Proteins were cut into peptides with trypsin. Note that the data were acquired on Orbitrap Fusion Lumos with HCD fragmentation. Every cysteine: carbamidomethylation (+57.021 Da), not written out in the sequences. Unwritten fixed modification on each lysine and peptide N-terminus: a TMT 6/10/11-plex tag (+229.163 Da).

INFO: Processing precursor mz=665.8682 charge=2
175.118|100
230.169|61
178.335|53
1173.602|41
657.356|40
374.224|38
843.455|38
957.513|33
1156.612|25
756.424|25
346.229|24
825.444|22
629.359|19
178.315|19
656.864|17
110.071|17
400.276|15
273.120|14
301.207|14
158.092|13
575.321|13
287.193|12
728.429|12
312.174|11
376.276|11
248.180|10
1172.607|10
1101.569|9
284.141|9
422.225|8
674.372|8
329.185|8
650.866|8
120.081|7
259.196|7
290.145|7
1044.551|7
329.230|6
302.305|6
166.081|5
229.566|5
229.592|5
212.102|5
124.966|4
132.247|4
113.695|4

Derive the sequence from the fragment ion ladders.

The neutral mass of the precursor (m/z 665.8682, 2+) is 1329.722 Da.

From a start of water plus a proton (19.018), the y ions read from the C-terminal end:
y1 175.118: +156.100 = R
y2 290.145: +115.027 = D
y(n) 575.321: +285.176 = a gap of unknown composition
y(n) 674.372: +99.051 = V
y(n) 957.513: +283.141 = possibly P + W (order not shown)
y(n) 1044.551: +87.038 = S
Step from the final y ion to the whole peptide (MH+): 286.18 = G with the terminal +229.16

b ions, from the N-terminus, starting at a proton (1.007):
b1 287.193: +286.186 = G with the terminal +229.16
b2 374.224: +87.031 = S
b4 657.356: +283.132 = possibly P + W (order not shown)
b5 756.424: +99.068 = V
b6 843.455: +87.031 = S
b(n) 1156.612: +313.157 = a gap of unknown composition
Gap from the last b ion to MH+ - H2O: 156.11 = R

Across the two ladders, b 843.455 to the complement of y 290.145: 198.14 = tentatively V + V

So far the sequence reads GS[gap 283.132]VS[gap 198.14]DR, with masses in place of the unread parts.

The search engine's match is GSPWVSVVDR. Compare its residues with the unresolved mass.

Gap 283.132 -> PW (283.132)
Gap 198.14 -> VV (198.137)
The peptide's calculated mass is 1329.724 Da.

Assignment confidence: 99%
Matched peaks: 158.092 [y1-NH3+], 175.118 [y1+], 230.169 [tag ion], 259.196 [a1+], 273.120 [y2-NH3+], 284.141 [int(PW)], 287.193 [b1+], 290.145 [y2+], 329.185 [y6-NH3++], 346.229 [a2+], 374.224 [b2+], 422.225 [y7-NH3++], 575.321 [y5+], 629.359 [a4+], 656.864 [precursor-H2O++], 657.356 [b4+], 674.372 [y6+], 728.429 [a5+], 756.424 [b5+], 825.444 [b6-H2O+], 843.455 [b6+], 957.513 [y8+], 1044.551 [y9+], 1156.612 [b9+]